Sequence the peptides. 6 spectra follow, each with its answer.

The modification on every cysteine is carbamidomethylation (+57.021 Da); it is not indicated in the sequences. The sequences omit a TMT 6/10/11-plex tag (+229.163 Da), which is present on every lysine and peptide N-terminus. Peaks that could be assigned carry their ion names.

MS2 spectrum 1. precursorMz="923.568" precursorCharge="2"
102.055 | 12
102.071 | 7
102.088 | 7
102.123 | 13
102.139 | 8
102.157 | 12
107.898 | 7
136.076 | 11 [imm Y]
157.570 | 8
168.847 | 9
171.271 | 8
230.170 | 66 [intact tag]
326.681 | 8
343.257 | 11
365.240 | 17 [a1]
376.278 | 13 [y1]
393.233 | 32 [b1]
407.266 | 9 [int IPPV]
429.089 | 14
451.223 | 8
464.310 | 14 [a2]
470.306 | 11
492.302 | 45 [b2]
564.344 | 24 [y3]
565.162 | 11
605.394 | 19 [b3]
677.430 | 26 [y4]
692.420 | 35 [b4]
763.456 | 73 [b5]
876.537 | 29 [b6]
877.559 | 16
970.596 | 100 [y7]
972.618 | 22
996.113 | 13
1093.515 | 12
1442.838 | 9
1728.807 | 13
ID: YVISAIPPVLGMK - 99%
Matched intensity: 68%; Bonds covered: 9 of 12; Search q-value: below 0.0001; Stretches of unproven order: P7-V9, G11-M12

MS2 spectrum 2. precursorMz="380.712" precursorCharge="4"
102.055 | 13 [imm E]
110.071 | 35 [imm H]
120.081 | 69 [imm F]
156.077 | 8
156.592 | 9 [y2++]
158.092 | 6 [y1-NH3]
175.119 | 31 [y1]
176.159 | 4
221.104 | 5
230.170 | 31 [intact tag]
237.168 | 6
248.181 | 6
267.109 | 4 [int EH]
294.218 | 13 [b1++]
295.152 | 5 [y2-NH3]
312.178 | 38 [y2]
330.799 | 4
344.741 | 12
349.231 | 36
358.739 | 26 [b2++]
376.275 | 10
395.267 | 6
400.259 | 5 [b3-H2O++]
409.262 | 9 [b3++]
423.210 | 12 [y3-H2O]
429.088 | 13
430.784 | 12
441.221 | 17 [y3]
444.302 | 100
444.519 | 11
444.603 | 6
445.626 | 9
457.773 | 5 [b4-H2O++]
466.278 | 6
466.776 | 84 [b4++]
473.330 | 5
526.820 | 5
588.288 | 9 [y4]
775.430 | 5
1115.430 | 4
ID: KETDFEHR - 99%
Matched intensity: 61%; Bonds covered: 7 of 7; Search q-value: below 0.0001; Stretches of unproven order: none

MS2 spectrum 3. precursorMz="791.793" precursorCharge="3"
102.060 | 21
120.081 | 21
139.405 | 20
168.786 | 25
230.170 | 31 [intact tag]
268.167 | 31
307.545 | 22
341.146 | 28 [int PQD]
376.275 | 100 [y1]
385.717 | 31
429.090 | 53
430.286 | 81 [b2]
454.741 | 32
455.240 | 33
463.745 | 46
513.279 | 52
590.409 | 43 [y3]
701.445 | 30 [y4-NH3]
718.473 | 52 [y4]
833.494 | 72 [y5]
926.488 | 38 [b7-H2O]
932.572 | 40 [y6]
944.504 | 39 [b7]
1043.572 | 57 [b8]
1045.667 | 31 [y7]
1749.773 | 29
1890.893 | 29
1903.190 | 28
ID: TVPQDSSVIATLVDQTIK - 90%
Matched intensity: 58%; Bonds covered: 9 of 17; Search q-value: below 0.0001; Stretches of unproven order: T1-V2, P3-S7, I9-T11, T16-I17

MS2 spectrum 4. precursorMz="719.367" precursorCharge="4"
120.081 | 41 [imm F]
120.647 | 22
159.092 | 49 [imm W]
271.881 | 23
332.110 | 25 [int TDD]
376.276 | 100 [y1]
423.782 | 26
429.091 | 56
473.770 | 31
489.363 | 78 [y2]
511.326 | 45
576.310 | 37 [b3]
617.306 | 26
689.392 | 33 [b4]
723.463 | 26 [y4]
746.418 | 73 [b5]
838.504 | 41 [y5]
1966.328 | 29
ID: VSCLGVTDDGMAVATGSWDSFLK - 90%
Matched intensity: 66%; Bonds covered: 7 of 22; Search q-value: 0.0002; Stretches of unproven order: V1-C3, V6-W18, S20-F21

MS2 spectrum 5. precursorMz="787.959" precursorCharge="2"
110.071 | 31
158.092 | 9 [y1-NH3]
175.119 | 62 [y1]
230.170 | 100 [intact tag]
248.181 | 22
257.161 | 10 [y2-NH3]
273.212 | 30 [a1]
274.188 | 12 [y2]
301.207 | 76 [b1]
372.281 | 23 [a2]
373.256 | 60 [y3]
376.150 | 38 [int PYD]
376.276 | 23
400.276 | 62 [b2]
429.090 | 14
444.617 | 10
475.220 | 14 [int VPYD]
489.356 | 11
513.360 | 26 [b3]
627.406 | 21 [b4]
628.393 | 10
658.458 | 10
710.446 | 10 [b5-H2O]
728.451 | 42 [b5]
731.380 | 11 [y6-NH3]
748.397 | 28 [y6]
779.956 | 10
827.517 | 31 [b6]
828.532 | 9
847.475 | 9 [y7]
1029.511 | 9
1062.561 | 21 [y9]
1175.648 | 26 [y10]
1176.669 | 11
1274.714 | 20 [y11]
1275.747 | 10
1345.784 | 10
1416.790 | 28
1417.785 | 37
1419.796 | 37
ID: AVINTVPYDVVR - 99%
Matched intensity: 72%; Bonds covered: 9 of 11; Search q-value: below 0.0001; Stretches of unproven order: P7-D9

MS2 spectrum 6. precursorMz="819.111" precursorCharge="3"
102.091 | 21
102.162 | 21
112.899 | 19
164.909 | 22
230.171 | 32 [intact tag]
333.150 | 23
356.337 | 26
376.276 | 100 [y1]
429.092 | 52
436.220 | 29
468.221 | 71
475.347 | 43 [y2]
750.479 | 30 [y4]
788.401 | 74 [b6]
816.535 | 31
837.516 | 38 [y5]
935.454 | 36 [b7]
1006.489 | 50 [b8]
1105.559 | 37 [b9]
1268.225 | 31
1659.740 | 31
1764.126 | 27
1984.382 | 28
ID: EGSIGDM[Oxidation]AVLGITESFQVK - 90%
Matched intensity: 51%; Bonds covered: 8 of 18; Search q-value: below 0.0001; Stretches of unproven order: E1-D6, L10-E14, F16-Q17

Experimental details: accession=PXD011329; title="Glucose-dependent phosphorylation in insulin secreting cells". Origin (species): Rattus norvegicus. Proteins were proteolysed with trypsin. Tandem mass spectra were obtained on LTQ Orbitrap Elite.